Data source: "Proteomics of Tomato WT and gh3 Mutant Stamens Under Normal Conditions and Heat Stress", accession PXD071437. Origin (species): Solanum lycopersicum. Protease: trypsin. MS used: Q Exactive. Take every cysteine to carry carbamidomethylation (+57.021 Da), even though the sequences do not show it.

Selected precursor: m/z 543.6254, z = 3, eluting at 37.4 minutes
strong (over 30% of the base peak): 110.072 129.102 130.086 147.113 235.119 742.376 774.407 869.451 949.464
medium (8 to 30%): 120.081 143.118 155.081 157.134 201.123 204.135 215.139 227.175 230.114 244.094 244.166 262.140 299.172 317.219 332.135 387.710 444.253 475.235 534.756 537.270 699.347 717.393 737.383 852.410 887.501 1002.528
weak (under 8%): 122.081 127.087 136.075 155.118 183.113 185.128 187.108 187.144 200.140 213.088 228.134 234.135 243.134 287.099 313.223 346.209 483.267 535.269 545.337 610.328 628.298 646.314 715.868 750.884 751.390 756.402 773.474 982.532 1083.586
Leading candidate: KALENADLGGDRLEK - secure, 99%
Mods: none; Calculated mass: 1627.8529 Da; Precursor error: +0.9 ppm; Bond coverage: 9 of 14; Precursor neutral mass: 1627.854 Da; Order not shown by the fragments: E4-A6, G10-D11, R12-E14
Fragment annotation: 129.102 [y1-H2O], 130.086 [y1-NH3], 147.113 [y1], 183.113 [b2-NH3], 200.140 [b2], 228.134 [int LGG], 313.223 [b3], 387.710 [y7 2+], 444.253 [y8 2+], 545.337 [y4], 610.328 [b6-NH3], 717.393 [y6], 742.376 [b7], 750.884 [y14 2+], 751.390 [y14 2+ isotope], 756.402 [y7-H2O], 774.407 [y7], 887.501 [y8], 1002.528 [y9]
Probable second peptide in the scan: HPDSIFQDK (2+, m/z 543.76): 235.119 [b2], 262.140 [y2], 537.270 [y4], 737.383 [y6], 852.410 [y7], 949.464 [y8]